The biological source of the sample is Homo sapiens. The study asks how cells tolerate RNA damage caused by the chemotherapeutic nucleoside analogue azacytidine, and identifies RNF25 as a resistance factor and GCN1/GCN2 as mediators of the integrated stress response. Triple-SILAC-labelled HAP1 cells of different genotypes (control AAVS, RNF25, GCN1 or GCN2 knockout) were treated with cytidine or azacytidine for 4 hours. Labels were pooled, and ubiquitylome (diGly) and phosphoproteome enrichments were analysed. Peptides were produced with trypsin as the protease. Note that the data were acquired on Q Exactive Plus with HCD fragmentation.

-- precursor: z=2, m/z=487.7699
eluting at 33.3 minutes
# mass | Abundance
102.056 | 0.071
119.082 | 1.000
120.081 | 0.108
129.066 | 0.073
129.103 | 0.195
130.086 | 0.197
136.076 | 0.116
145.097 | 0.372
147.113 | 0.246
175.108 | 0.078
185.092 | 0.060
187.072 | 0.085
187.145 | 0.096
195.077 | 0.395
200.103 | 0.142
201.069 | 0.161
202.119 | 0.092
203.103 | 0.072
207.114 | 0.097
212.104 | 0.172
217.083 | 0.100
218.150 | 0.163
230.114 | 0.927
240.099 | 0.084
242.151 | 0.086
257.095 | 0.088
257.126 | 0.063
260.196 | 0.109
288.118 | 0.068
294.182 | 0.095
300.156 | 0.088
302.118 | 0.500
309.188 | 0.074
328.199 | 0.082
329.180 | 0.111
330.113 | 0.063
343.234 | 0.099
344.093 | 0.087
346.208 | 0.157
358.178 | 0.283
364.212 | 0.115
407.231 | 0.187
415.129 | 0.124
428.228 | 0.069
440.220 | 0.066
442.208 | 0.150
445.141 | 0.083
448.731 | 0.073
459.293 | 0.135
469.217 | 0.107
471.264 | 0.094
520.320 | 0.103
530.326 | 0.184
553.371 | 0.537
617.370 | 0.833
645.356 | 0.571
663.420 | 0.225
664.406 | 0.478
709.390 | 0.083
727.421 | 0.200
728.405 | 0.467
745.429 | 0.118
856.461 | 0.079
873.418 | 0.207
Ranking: {"TQQPLM[+15.9949]LK": "99%"}
Formula: C42H75N11O13S; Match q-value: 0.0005; Neutral mass: 973.525 Da
Fragment ions:
129.103: y1-H2O
130.086: y1-NH3
147.113: y1
202.119: a2
212.104: b2-H2O
230.114: b2
260.196: y2
309.188: y5++
343.234: y3-CH4SO
358.178: int. PLM[+15.9949]
407.231: y3
471.264: int. PLM[+15.9949]L
520.320: y4
553.371: y5-CH4SO
617.370: y5
728.405: y6-NH3
745.429: y6
856.461: y7-NH3